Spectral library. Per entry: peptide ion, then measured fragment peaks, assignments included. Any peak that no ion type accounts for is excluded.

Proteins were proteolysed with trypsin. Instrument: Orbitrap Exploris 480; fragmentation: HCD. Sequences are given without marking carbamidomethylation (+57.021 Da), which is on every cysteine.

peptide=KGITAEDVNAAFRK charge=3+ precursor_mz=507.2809
120.079/0.25 "imm. F"
129.100/0.76 "y1-H2O"
130.084/0.23 "y1-NH3"
147.111/0.41 "y1"
296.680/0.12 "y5 2+"
353.699/0.13 "y6 2+"
450.277/0.27 "y3"
471.291/0.17 "b5"
521.312/0.51 "y4"
592.344/0.47 "y5"
600.328/0.18 "b6"
689.367/0.28 "y6-NH3"
706.389/0.64 "y6"
715.352/1.00 "b7"
814.427/0.14 "b8"
Estimated probability: 0.99

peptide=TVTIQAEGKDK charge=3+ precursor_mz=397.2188
129.100/0.38 "y1-H2O"
130.084/0.05 "y1-NH3"
147.111/0.09 "y1"
173.126/1.00 "a2"
186.120/0.07 "internal-GK"
187.141/0.76 "internal-TI-CO"
200.098/0.02 "internal-QA"
201.120/0.16 "b2"
215.135/0.10 "internal-TI"
262.136/0.06 "y2"
284.157/0.03 "b3-H2O"
301.147/0.04 "internal-GKD"
302.167/0.04 "b3"
343.195/0.03 "internal-TIQ"
379.192/0.11 "y7-H2O 2+"
379.684/0.15 "y7-NH3 2+"
388.197/0.04 "y7 2+"
447.251/0.11 "y4"
495.260/0.04 "y9 2+"
558.282/0.04 "y5-H2O"
576.291/0.10 "y5"
647.325/0.19 "y6"
757.373/0.09 "y7-H2O"
758.357/0.28 "y7-NH3"
775.381/0.20 "y7"
888.460/0.02 "y8"
Estimated probability: 0.99